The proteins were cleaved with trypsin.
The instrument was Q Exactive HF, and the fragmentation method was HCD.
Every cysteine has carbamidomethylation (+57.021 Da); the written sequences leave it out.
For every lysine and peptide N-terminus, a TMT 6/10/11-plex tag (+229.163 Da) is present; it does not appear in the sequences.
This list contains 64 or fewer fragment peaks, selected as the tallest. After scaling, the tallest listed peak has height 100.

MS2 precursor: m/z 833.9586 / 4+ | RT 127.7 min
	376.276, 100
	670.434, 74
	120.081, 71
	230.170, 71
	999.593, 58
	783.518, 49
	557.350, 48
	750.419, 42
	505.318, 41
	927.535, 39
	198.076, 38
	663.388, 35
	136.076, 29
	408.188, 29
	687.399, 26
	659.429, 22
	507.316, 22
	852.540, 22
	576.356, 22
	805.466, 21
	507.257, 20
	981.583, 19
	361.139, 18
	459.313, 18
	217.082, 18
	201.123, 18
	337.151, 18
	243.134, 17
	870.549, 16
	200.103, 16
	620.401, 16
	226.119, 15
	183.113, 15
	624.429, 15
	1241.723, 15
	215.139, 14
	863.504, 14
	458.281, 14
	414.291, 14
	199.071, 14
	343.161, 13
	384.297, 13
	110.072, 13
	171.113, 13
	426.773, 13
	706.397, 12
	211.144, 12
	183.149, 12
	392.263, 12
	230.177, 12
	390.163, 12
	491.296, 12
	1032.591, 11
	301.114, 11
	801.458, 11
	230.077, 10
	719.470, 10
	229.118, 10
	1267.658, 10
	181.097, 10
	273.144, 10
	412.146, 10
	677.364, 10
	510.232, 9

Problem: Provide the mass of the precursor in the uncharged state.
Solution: 3331.805 Da [(m/z − 1.00728) × 4].

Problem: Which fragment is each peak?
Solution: 376.28 y1 | 505.32 y2 | 576.36 y3 | 663.39 y4 | 750.42 y5 | 863.50 y6 | 1267.66 y10 | 458.28 b2 | 557.35 b3 | 670.43 b4 | 783.52 b5 | 870.55 b6 | 999.59 b7 | 1241.72 b9 | 852.54 b6-H2O | 981.58 b7-H2O | 301.11 internal AND | 343.16 internal NDI | 230.17 cleaved tag

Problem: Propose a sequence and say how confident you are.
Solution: DLVLLSEIEVAQANDIISSTEISSAEK
Conf.: almost certain, 99%
Close rivals: none

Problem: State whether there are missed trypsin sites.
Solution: There are none.

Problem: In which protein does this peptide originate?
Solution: Microtubule-associated protein 4 (MAP4, P27816), residues 409 to 435.

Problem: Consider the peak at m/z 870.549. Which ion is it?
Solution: The peak at m/z 870.549 belongs to b6, i.e. the first 6 residues (DLVLLS), charge 1+.

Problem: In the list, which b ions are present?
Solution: b2, b3, b4, b5, b6, b7 and b9.